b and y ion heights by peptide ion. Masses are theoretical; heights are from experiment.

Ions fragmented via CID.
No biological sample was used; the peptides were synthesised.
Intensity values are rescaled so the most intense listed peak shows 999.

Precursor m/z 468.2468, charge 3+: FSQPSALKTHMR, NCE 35
175.12 31 y1
222.11 1 y3^2+
235.11 114 b2
306.16 6 y2
363.17 11 b3
393.23 10 y6^2+
428.74 9 y7^2+
430.24 53 b8^2+
443.22 13 y3
460.22 66 b4
472.26 2 y8^2+
480.76 32 b9^2+
520.79 65 y9^2+
544.27 8 y4
547.25 9 b5
549.29 9 b10^2+
584.82 999 y10^2+
614.81 26 b11^2+
618.29 13 b6
628.33 53 y11^2+
672.36 5 y5
731.37 3 b7
785.45 3 y6
856.48 1 y7
943.51 2 y8
1040.57 1 y9
1097.57 1 b10
1168.63 1 y10

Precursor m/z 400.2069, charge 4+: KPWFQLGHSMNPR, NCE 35
136.59 1 y2^2+
175.12 11 y1
226.15 286 b2
259.13 3 y4^2+
272.17 18 y2
280.15 11 b4^2+
302.65 1 y5^2+
304.49 45 y8^3+
344.18 450 b5^2+
347.17 58 y9^3+
371.18 82 y6^2+
386.21 44 y3
412.23 21 b3
429.24 1 b7^2+
442.89 11 b11^3+
456.23 999 y8^2+
458.22 435 y11^3+
475.24 6 b12^3+
490.58 17 y12^3+
517.26 25 y4
520.26 147 y9^2+
541.28 2 b9^2+
559.30 87 b4
593.79 1 y10^2+
604.29 55 y5
606.80 13 b10^2+
663.82 5 b11^2+
686.83 5 y11^2+
687.36 58 b5
798.37 1 y7

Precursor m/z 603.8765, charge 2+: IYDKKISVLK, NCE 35
260.20 127 y2
277.15 173 b2
280.19 5 y5^2+
344.24 20 y6^2+
359.27 65 y3
381.23 50 b6^2+
392.18 414 b3
408.29 295 y7^2+
424.75 21 b7^2+
446.30 250 y4
465.80 477 y8^2+
474.28 120 b8^2+
520.28 103 b4
530.82 179 b9^2+
547.33 999 y9^2+
559.38 487 y5
648.37 137 b5
687.48 585 y6
761.46 215 b6
815.57 524 y7
848.49 54 b7
930.60 670 y8
947.56 319 b8
1060.64 725 b9
1093.66 58 y9

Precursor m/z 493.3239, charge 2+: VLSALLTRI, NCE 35
213.16 103 b2
288.20 89 y2
300.19 25 b3
308.21 2 y5^2+
371.23 69 b4
387.25 8 y7^2+
389.25 173 y3
427.78 999 b8^2+
443.79 6 y8^2+
484.31 641 b5
502.33 196 y4
597.40 105 b6
615.42 85 y5
686.46 51 y6
698.44 52 b7
773.49 287 y7
854.55 318 b8
886.57 6 y8

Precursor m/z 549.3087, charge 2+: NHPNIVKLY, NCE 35
182.08 33 y1
252.11 572 b2
295.17 254 y2
349.16 11 b3
402.23 17 b7^2+
423.26 213 y3
423.76 213 y7^2+
458.77 999 b8^2+
463.20 20 b4
492.29 69 y8^2+
522.33 62 y4
576.29 81 b5
635.41 16 y5
675.36 429 b6
749.46 18 y6
803.45 432 b7
846.51 947 y7
916.54 19 b8

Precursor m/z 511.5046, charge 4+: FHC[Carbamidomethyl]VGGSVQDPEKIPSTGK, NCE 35
147.11 1 y1
204.13 7 y2
223.09 1 b3^2+
244.15 25 y7^3+
245.14 187 y5^2+
272.62 29 b4^2+
285.13 48 b2
287.17 153 y8^3+
301.13 90 b5^2+
305.18 4 y3
319.52 25 y9^3+
329.64 27 b6^2+
357.86 13 y10^3+
365.73 8 y7^2+
373.16 47 b7^2+
392.21 44 y4
400.55 97 y11^3+
422.69 146 b8^2+
430.25 8 y8^2+
433.57 103 y12^3+
445.17 40 b3
462.58 122 y13^3+
478.77 551 y9^2+
481.22 108 b13^3+
481.59 108 y14^3+
486.72 46 b9^2+
489.27 308 y5
500.59 69 y15^3+
518.92 11 b14^3+
533.62 7 y16^3+
536.29 300 y10^2+
544.23 142 b4
544.23 142 b10^2+
580.28 3 b16^3+
586.96 19 y17^3+
592.76 80 b11^2+
600.32 999 y11^2+
601.26 296 b5
602.35 51 y6
632.65 10 y18^3+
649.85 179 y12^2+
657.28 16 b12^2+
658.28 89 b6
693.37 173 y13^2+
721.33 383 b13^2+
721.88 383 y14^2+
730.45 6 y7
745.31 40 b7
750.39 122 y15^2+
777.87 148 b14^2+
799.92 1 y16^2+
826.40 47 b15^2+
844.38 12 b8
859.49 1 y8
956.54 4 y9
972.44 1 b9
1071.57 2 y10
1087.46 3 b10
1313.56 1 b12

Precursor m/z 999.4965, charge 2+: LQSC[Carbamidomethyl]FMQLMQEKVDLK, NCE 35
329.18 12 b3
375.22 77 y3
474.29 82 y4
489.21 48 b4
552.31 999 y9^2+
602.39 120 y5
616.34 25 y10^2+
636.28 40 b5
731.43 160 y6
755.39 65 y12^2+
762.85 5 b12^2+
767.32 58 b6
812.39 17 b13^2+
835.41 149 y13^2+
859.49 148 y7
869.90 164 b14^2+
878.93 530 y14^2+
895.38 74 b7
926.44 92 b15^2+
942.95 99 y15^2+
990.53 892 y8
1008.46 59 b8
1103.61 255 y9
1139.50 89 b9
1231.67 162 y10
1267.56 68 b10
1362.71 163 y11
1396.61 53 b11
1509.78 107 y12
1524.70 40 b12
1623.77 194 b13
1669.81 43 y13
1738.80 557 b14
1756.84 130 y14
1851.88 53 b15